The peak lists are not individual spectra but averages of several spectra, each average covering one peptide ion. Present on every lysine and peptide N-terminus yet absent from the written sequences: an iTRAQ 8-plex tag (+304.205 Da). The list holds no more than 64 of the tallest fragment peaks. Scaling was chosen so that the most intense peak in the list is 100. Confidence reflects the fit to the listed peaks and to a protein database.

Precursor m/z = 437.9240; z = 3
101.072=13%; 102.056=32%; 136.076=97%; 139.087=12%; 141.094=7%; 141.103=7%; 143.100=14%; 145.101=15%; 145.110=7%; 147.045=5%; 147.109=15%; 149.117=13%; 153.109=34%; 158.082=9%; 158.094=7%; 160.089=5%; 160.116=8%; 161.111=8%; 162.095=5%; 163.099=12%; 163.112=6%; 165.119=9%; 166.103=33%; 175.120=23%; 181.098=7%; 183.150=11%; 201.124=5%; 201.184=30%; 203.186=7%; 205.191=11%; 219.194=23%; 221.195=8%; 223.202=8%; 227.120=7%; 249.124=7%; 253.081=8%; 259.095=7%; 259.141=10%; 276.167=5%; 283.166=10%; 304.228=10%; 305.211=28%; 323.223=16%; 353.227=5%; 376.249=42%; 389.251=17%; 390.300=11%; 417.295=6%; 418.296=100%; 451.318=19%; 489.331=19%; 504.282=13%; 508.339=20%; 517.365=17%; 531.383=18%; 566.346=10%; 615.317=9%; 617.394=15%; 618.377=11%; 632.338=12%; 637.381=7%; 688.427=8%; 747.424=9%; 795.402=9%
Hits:
  IVYQDLTR 0.99
Elemental formula: C52[13C]7H98N15[15N]O17
Calculated mass: 1310.7501 Da
Source protein: 2,3-bisphosphoglycerate-independent phosphoglycerate mutase (gpmI, P37689)
Location: 76-83
Peak identities: 101.072 (immonium Q), 136.076 (immonium Y), 158.094 (y1-NH3), 175.120 (y1), 259.141 (y2-NH3), 276.167 (y2), 305.211 (tag ion), 389.251 (y3), 390.300 (a1), 418.296 (b1), 504.282 (y4), 517.365 (b2), 615.317 (y5-NH3), 632.338 (y5), 795.402 (y6)

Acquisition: Species sampled: Escherichia coli. Frag. method: HCD.